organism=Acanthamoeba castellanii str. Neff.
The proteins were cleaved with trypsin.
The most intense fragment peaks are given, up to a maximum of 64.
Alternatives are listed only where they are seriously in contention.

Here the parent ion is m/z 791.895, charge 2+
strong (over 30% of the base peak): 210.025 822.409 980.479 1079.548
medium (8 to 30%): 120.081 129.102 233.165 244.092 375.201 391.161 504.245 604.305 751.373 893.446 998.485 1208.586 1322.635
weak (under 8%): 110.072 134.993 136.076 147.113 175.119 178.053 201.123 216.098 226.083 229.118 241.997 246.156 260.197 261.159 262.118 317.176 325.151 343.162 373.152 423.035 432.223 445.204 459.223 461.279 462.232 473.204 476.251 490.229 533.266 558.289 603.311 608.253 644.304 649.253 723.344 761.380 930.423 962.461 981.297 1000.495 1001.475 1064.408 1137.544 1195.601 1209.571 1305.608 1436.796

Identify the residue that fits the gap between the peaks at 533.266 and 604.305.
The peaks are 71.039 apart, matching alanine (A) with residue mass 71.037.

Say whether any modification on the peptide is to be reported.
No, there is none to report.

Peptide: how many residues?
15 residues long.

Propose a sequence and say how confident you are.
- IFNEVSAAFAASEAR 0.99

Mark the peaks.
980.479 = y(10), 1079.548 = y(11), 822.409 = y(8), 1322.635 = y(13), 893.446 = y(9), 751.373 = y(7), 120.081 = immonium F, 233.165 = a(2), 604.305 = y(6), 504.245 = b(4), 244.092 = internal NE, 1208.586 = b(12), 391.161 = internal FNE, 375.201 = b(3), 261.159 = b(2), 343.162 = internal NEV, 175.119 = y(1), 262.118 = internal FN, 533.266 = y(5), 246.156 = y(2), 462.232 = y(4), 445.204 = y(4)-NH3, 201.123 = internal EV-CO, 490.229 = internal FNEV, 476.251 = a(4), 226.083 = internal NE-H2O, 216.098 = internal NE-CO, 325.151 = internal NEV-H2O, 373.152 = internal FNE-H2O, 761.380 = b(7), 1305.608 = y(13)-NH3, 962.461 = b(9)-NH3, 603.311 = b(5), 229.118 = internal EV

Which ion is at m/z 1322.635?
Peak at m/z 1322.635, assigned y(13): the last 13 residues (NEVSAAFAASEAR), charge 1+.

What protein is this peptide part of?
Calcium-regulated actin-bundling protein C-terminal domain-containing protein (ACA1_143290, L8HEL3), residues 137 to 151 (shared; other genes: 1).

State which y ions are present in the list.
y1, y2, y4, y5, y6, y7, y8, y9, y10, y11 and y13.

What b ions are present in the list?
b2, b3, b4, b5, b7 and b12.